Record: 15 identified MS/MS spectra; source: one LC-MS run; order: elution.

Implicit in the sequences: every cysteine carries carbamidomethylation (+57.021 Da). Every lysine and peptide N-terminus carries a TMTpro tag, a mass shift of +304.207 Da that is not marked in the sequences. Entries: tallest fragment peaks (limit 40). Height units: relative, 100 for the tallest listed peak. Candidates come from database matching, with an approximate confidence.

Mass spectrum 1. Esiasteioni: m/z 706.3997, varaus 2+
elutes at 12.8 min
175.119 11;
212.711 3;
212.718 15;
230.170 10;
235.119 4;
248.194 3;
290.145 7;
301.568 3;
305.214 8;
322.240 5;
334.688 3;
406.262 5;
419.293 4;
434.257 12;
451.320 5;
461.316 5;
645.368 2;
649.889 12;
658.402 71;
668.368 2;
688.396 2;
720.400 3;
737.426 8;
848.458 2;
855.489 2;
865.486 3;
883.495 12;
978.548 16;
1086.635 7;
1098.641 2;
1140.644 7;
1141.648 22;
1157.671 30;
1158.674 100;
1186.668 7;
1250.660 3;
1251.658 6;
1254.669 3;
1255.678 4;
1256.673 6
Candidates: {"EPHVQQITR": 0.90}
Intensity explained: 13% | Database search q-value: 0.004 | From protein: Peroxynitrite isomerase THAP4 (Thap4, Q642B6) | Protein positions: 525-533 | Protein's organism: Rattus norvegicus
Ion assignments:
ion	m/z
y1	175.119
intact tag	305.214
a1	406.262
b1	434.257
y5	645.368
b3	668.368
y8	978.548

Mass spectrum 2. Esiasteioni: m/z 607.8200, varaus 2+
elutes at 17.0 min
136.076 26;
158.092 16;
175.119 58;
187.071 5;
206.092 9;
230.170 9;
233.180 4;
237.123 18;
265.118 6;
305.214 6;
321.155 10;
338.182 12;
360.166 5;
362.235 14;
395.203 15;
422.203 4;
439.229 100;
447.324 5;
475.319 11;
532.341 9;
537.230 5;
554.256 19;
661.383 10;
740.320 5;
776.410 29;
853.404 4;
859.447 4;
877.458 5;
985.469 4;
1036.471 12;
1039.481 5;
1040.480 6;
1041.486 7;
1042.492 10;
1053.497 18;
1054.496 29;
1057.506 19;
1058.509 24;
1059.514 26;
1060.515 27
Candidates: {"GLGEDTYR": 0.99}
Intensity explained: 63% | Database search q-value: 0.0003 | From protein: Mitochondrial glutamate carrier 2 (Slc25a18, Q505J6) | Protein positions: 260-267 | Protein's organism: Rattus norvegicus
Ion assignments:
ion	m/z
immonium Y	136.076
y1-NH3	158.092
y1	175.119
int. GE	187.071
int. TY-CO	237.123
int. TY	265.118
intact tag	305.214
y2-NH3	321.155
y2	338.182
b1	362.235
y3-NH3	422.203
y3	439.229
a2	447.324
b2	475.319
b3	532.341
y4-NH3	537.230
y4	554.256
b4	661.383
y6	740.320
b5	776.410
y7	853.404
b6-H2O	859.447
b6	877.458

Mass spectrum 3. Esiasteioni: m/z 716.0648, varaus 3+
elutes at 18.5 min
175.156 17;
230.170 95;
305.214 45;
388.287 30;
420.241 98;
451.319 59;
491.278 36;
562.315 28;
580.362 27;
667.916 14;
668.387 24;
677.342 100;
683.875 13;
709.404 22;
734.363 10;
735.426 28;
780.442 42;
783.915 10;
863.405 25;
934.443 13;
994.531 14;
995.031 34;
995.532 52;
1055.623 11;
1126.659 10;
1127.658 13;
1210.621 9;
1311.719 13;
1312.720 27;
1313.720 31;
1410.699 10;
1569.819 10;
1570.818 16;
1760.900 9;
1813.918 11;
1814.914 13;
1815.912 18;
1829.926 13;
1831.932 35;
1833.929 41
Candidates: {"DAADGEAKAEEK": 0.99}
Intensity explained: 50% | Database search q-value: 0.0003 | From protein: Brain acid soluble protein 1 (Basp1, Q05175) | Protein positions: 61-72 | Protein's organism: Rattus norvegicus
Ion assignments:
ion	m/z
intact tag	305.214
b1	420.241
y1	451.319
b2	491.278
b3	562.315
y2	580.362
b4	677.342
b8++	683.875
y3	709.404
b5	734.363
y8++	735.426
y4	780.442
b10++	783.915
b6	863.405
b7	934.443

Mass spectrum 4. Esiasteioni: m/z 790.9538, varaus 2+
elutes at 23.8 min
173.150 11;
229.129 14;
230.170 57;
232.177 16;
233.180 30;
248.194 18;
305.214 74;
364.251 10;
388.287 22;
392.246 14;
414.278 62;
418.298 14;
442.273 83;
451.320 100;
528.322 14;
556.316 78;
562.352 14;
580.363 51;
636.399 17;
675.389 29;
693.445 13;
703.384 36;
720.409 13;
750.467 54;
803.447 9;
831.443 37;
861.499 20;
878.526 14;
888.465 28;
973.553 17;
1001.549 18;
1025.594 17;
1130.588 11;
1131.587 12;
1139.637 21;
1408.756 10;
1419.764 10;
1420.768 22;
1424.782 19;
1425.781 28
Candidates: {"HNFQGIEK": 0.99}
Intensity explained: 71% | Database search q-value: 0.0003 | From protein: Exocyst complex component 2 (Exoc2, O54921) | Protein positions: 736-743 | Protein's organism: Rattus norvegicus
Ion assignments:
ion	m/z
intact tag	305.214
a1	414.278
b1	442.273
y1	451.320
a2	528.322
b2	556.316
y2-H2O	562.352
y2	580.363
a3	675.389
y3	693.445
b3	703.384
y4	750.467
a4	803.447
b4	831.443
y5-NH3	861.499
y5	878.526
b5	888.465
a6	973.553
b6	1001.549
y6	1025.594
b7	1130.588
b7 isotope	1131.587
y7	1139.637

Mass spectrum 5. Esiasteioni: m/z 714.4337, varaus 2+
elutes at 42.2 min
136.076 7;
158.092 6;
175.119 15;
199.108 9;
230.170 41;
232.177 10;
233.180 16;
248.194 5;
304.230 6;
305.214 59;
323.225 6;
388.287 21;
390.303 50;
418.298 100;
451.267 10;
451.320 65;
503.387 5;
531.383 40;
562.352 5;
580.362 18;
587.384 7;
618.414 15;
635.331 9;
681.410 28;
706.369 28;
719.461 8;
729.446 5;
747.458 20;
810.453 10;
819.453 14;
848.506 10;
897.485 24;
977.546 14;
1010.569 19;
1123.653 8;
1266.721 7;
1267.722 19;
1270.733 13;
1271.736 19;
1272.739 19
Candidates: {"LLSETEK": 0.99}
Intensity explained: 63% | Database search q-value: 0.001
Ion assignments:
ion	m/z
intact tag	305.214
a1	390.303
b1	418.298
y1	451.320
a2	503.387
b2	531.383
y2-H2O	562.352
y2	580.362
b3	618.414
y3	681.410
a4	719.461
b4-H2O	729.446
b4	747.458
y4	810.453
b5	848.506
y5	897.485
b6	977.546
y6	1010.569

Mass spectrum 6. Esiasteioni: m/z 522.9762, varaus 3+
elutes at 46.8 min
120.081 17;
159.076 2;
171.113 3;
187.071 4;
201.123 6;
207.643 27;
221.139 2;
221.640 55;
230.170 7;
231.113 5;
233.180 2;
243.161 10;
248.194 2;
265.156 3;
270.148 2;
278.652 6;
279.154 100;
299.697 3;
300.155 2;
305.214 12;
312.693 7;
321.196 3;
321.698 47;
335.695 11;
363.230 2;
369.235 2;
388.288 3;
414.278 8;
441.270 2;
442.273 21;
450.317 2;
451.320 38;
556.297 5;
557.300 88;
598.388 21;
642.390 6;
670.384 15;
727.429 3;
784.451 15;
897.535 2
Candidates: {"HDIIGEFK": 0.99}
Intensity explained: 75% | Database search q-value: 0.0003 | From protein: Synaptotagmin-1 (Syt1, P21707) | Protein positions: 237-244 | Protein's organism: Rattus norvegicus
Ion assignments:
ion	m/z
immonium F	120.081
int. GE-CO	159.076
int. IG	171.113
int. GE	187.071
b1++	221.640
b2-H2O++	270.148
b2++	279.154
y2++	299.697
int. IGE	300.155
intact tag	305.214
b3++	335.695
a1	414.278
b1	442.273
y1	451.320
b2	557.300
y2	598.388
a3	642.390
b3	670.384
y3	727.429
y4	784.451
y5	897.535

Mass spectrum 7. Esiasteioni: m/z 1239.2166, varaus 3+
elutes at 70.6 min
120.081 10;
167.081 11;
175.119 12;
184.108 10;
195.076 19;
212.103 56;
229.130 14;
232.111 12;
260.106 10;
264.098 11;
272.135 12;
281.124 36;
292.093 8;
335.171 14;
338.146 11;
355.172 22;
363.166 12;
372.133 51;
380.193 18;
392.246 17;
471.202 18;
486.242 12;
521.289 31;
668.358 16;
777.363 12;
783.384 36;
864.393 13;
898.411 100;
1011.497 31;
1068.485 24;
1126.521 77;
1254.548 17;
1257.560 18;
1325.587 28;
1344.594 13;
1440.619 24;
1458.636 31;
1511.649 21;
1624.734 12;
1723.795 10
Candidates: {"SEFDDIDMSNPNCVVIADAGEGFSYQNM(ox)NR": 0.90}
Intensity explained: 81% | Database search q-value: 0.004
Ion assignments:
ion	m/z
immonium F	120.081
y1	175.119
int. NP-CO	184.108
int. NP	212.103
int. CV-CO	232.111
int. CV	260.106
y2-NH3	272.135
int. PNC	372.133
b1	392.246
int. PNCV	471.202
y4-CH4SO	486.242
b2	521.289
b3	668.358
y6-CH4SO	777.363
b4	783.384
y7-CH4SO	864.393
b5	898.411
b6	1011.497
y9-CH4SO	1068.485
b7	1126.521
y11-CH4SO	1254.548
b8	1257.560
y12-CH4SO	1325.587
b9	1344.594
b10-H2O	1440.619
b10	1458.636
y14-CH4SO	1511.649
y15-CH4SO	1624.734
y16-CH4SO	1723.795

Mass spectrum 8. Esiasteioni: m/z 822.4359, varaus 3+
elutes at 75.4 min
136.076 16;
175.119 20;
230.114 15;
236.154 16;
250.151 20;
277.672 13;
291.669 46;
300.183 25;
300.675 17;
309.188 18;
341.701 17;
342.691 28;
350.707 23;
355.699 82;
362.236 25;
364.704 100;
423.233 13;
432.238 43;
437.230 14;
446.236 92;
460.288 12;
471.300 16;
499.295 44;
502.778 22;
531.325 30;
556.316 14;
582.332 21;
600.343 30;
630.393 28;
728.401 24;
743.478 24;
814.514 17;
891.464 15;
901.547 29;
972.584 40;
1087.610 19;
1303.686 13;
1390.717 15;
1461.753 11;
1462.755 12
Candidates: {"GHTQYLASSEDASALVAALTR": 0.99}
Intensity explained: 81% | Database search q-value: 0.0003
Ion assignments:
ion	m/z
immonium Y	136.076
y1	175.119
int. TQ	230.114
b2++	250.151
b3-H2O++	291.669
b3++	300.675
b4-H2O++	355.699
b1	362.236
b4++	364.704
b5-H2O++	437.230
b5++	446.236
y4	460.288
a2	471.300
b2	499.295
b6++	502.778
y5	531.325
b3-H2O	582.332
b3	600.343
y6	630.393
b4	728.401
y7	743.478
y8	814.514
b5	891.464
y9	901.547
y10	972.584
y11	1087.610
y13	1303.686
y14	1390.717
y15	1461.753
y15 isotope	1462.755

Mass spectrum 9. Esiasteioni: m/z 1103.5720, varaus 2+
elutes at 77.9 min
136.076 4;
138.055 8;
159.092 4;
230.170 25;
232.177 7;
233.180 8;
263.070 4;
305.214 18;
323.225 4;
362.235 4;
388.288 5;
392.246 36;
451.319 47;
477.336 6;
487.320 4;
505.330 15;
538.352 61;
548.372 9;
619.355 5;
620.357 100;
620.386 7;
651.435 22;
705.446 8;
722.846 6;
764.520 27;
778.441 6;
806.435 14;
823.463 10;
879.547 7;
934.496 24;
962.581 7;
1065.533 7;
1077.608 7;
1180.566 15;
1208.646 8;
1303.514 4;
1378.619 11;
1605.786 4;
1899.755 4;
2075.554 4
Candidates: {"SLDWQMDM(ox)DLLSK": 0.99}
Intensity explained: 78% | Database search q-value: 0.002 | From protein: 26S proteasome non-ATPase regulatory subunit 6 (Psmd6, Q6PCT9) | Protein positions: 60-72 | Protein's organism: Rattus norvegicus
Ion assignments:
ion	m/z
immonium W	159.092
int. DM(ox)	263.070
intact tag	305.214
b1	392.246
y1	451.319
a2	477.336
b2-H2O	487.320
b2	505.330
y2	538.352
b3	620.357
y3	651.435
y4	764.520
a4	778.441
b4	806.435
y5	879.547
b5	934.496
y6-CH4SO	962.581
b6	1065.533
y7-CH4SO	1077.608
b7	1180.566
y8-CH4SO	1208.646
b9-CH4SO	1378.619

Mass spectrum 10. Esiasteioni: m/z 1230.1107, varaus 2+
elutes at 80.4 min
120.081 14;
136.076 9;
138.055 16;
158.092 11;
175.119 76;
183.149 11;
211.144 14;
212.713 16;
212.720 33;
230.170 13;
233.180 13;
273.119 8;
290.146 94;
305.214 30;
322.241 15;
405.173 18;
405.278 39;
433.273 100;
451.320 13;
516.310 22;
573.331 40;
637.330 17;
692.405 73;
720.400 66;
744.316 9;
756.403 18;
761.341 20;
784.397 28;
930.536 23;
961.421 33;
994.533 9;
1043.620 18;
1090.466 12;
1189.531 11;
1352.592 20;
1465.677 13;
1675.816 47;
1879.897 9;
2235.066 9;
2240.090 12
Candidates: {"QM(ox)GFPLIYVEAEQVEDDR": 0.99}
Intensity explained: 80% | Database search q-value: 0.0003 | From protein: Aminopeptidase (Npepps, F1M9V7) | Protein positions: 501-518 | Protein's organism: Rattus norvegicus
Ion assignments:
ion	m/z
immonium F	120.081
immonium Y	136.076
y1-NH3	158.092
y1	175.119
int. PL-CO	183.149
int. PL	211.144
y2-NH3	273.119
y2	290.146
intact tag	305.214
y3	405.173
a1	405.278
b1	433.273
b2-CH4SO	516.310
b3-CH4SO	573.331
b3	637.330
b4-CH4SO	720.400
y6-NH3	744.316
a4	756.403
y6	761.341
b4	784.397
b6-CH4SO	930.536
y8	961.421
b6	994.533
b7-CH4SO	1043.620
y9	1090.466
y10	1189.531
y11	1352.592
y12	1465.677
y14	1675.816
y16	1879.897

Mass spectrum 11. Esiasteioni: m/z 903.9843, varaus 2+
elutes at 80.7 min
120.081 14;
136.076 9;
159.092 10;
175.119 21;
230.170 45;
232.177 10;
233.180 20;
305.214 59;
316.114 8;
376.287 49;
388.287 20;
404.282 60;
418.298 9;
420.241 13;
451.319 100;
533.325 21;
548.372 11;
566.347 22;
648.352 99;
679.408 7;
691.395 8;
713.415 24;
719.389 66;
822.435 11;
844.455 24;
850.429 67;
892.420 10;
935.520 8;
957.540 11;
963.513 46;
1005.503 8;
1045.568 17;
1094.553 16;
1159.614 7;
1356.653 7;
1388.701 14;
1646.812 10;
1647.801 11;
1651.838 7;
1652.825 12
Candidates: {"VEDAMLMFDK": 0.99}
Intensity explained: 73% | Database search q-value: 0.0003
Ion assignments:
ion	m/z
immonium F	120.081
intact tag	305.214
int. EDA	316.114
a1	376.287
b1	404.282
y1	451.319
b2	533.325
y2	566.347
b3	648.352
a4	691.395
y3	713.415
b4	719.389
a5	822.435
y4	844.455
b5	850.429
a6	935.520
y5	957.540
b6	963.513
b7	1094.553
y7	1159.614
b9	1356.653

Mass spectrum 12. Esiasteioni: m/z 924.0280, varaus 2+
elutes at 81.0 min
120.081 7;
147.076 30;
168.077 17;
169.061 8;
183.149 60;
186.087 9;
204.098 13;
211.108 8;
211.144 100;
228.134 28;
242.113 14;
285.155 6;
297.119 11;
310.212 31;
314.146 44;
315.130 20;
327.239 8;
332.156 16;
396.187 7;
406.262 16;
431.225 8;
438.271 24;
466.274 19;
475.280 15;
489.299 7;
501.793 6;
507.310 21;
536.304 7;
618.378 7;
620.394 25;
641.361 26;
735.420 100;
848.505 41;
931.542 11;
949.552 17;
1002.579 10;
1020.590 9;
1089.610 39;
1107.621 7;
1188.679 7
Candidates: {"TTIDLTASVPLVQGQ": 0.99}
Intensity explained: 84% | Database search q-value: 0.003 | From protein: Pyridoxal phosphate homeostasis protein (Plpbp, A0ABK0LN13) | Protein positions: 283-297 | Protein's organism: Rattus norvegicus
Ion assignments:
ion	m/z
y1	147.076
int. PL-CO	183.149
y2-H2O	186.087
y2	204.098
int. PL	211.144
int. VQ	228.134
int. VQG	285.155
int. VPL	310.212
y3-H2O	314.146
y3-NH3	315.130
y3	332.156
b1	406.262
y4	431.225
int. PLVQ	438.271
b2-H2O	489.299
b2	507.310
b3	620.394
y6	641.361
b4	735.420
b5	848.505
b6-H2O	931.542
b6	949.552
b7-H2O	1002.579
b7	1020.590
b8-H2O	1089.610
b8	1107.621
b9-H2O	1188.679

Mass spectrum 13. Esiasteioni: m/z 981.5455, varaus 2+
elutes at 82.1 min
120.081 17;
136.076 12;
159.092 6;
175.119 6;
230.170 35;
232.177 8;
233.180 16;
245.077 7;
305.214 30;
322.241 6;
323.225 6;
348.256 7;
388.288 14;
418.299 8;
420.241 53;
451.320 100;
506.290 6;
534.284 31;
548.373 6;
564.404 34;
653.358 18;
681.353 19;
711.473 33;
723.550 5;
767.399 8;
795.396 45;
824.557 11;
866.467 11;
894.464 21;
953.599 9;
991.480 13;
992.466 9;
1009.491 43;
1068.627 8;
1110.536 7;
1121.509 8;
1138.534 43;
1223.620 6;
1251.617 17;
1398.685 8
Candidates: {"DNFNVDEIFLK": 0.99}
Intensity explained: 82% | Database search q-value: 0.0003
Ion assignments:
ion	m/z
immonium F	120.081
int. DE	245.077
intact tag	305.214
b1	420.241
y1	451.320
a2	506.290
b2	534.284
y2	564.404
a3	653.358
b3	681.353
y3	711.473
a4	767.399
b4	795.396
y4	824.557
a5	866.467
b5	894.464
y5	953.599
b6-H2O	991.480
b6-NH3	992.466
b6	1009.491
y6	1068.627
a7	1110.536
b7-NH3	1121.509
b7	1138.534
a8	1223.620
b8	1251.617
b9	1398.685

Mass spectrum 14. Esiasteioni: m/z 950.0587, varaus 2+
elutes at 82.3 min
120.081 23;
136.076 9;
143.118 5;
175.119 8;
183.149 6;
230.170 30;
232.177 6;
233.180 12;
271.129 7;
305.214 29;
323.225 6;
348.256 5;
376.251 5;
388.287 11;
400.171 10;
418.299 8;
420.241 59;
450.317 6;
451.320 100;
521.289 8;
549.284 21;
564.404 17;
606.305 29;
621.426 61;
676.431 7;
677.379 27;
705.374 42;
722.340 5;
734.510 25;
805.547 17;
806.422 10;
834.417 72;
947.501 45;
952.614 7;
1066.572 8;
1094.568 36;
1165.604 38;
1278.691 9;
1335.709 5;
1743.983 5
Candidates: {"DEGVELFAIGIK": 0.99}
Intensity explained: 82% | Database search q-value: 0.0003 | From protein: Collagen type XII alpha 1 chain (Col12a1, A0A0G2KAJ7) | Protein positions: 1325-1336 | Protein's organism: Rattus norvegicus
Ion assignments:
ion	m/z
immonium F	120.081
intact tag	305.214
b1	420.241
y1	451.320
a2	521.289
b2	549.284
y2	564.404
b3	606.305
y3	621.426
a4	677.379
b4	705.374
y4	734.510
y5	805.547
a5	806.422
b5	834.417
b6	947.501
y6	952.614
a7	1066.572
b7	1094.568
b8	1165.604
b9	1278.691
b10	1335.709

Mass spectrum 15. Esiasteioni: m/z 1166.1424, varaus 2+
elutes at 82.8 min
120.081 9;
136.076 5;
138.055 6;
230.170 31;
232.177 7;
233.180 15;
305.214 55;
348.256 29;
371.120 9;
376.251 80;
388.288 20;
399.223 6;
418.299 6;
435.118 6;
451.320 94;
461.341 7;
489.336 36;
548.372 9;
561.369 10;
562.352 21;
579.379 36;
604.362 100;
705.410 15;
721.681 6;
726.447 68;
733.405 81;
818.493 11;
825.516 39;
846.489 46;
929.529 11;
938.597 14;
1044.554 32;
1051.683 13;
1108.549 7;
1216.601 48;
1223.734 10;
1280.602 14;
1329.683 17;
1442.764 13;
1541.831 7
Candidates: {"ALDELM(ox)DGDIIVFQK": 0.99}
Intensity explained: 89% | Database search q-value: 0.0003 | From protein: Ubiquitin carboxyl-terminal hydrolase 7 (Usp7, Q4VSI4) | Protein positions: 757-771 | Protein's organism: Rattus norvegicus
Ion assignments:
ion	m/z
immonium F	120.081
intact tag	305.214
a1	348.256
b1	376.251
int. GDII	399.223
int. M(ox)DGD	435.118
y1	451.320
a2	461.341
b2	489.336
y2-H2O	561.369
y2-NH3	562.352
y2	579.379
b3	604.362
a4	705.410
y3	726.447
b4	733.405
a5	818.493
y4	825.516
b5	846.489
b6-CH4SO	929.529
y5	938.597
b7-CH4SO	1044.554
y6	1051.683
b7	1108.549
b9-CH4SO	1216.601
y8	1223.734
b9	1280.602
b10-CH4SO	1329.683
b11-CH4SO	1442.764
b12-CH4SO	1541.831

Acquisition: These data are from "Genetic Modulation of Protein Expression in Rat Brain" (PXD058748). The biological material was derived from Rattus norvegicus. Experimental condition: material: whole brain. Protein digestion was performed with trypsin. How were the spectra acquired? On Orbitrap Fusion, using HCD.